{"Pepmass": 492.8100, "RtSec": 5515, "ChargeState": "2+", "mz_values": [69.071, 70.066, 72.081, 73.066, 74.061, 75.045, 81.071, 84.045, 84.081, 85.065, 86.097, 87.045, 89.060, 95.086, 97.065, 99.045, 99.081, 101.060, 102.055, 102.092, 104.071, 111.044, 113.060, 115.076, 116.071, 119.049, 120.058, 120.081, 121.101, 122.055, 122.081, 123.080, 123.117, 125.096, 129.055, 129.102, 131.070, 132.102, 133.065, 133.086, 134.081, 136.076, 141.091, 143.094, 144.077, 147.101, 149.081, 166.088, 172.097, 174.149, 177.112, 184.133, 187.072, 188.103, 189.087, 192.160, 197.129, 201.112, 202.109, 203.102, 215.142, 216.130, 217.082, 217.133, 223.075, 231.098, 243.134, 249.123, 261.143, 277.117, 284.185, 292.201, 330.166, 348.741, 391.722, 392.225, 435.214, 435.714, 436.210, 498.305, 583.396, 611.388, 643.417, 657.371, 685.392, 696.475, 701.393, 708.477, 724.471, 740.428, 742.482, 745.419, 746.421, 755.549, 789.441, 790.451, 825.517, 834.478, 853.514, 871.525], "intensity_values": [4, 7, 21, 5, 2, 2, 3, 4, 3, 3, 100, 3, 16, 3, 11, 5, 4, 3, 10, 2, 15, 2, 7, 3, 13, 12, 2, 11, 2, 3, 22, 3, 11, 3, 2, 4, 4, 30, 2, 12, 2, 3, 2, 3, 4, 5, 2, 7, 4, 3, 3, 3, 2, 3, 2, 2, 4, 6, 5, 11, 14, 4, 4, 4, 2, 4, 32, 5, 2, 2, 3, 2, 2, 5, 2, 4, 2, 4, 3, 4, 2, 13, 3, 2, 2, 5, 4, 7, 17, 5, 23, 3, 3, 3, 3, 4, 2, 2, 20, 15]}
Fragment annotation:
* 132.102 = y_1+ +L
* 261.143 = y_2+ +E
* 643.417 = y_5+ +RLL
* 742.482 = y_6+ +V
* 871.525 = y_7+ +E
* 243.134 = b_2+ +IE
* 498.305 = b_4+ +VR
* 611.388 = b_5+ +L
* 724.471 = b_6+ +L
* 853.514 = b_7+ +E
* 215.142 = a_2+
* 583.396 = a_5+
* 696.475 = a_6+
* 825.517 = a_7+
* 72.081 = imm V
* 84.045 = imm E-H2O
* 86.097 = imm L/I
* 102.055 = imm E
Assignment: IEVRLLEL (confidence 95%)
Chemical formula: C45H81N11O13
Bond coverage: 7 of 7
Protein: Dual specificity tyrosine-phosphorylation-regulated kinase 1A (DYRK1A, Q13627)
Taxon: Homo sapiens
Neutral mass: 983.605 Da
Residues whose order the peaks leave open: none

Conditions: The sample derives from Homo sapiens. Sample details: strain: HMy2.C1R transfected with HLA-B*40:02; material: B lymphoblastoid cells; extract: HLA class I-bound peptides (W6/32 immunoaffinity, acid elution). Enzyme: none (no digestion step). Instrument and fragmentation method: Q Exactive, HCD.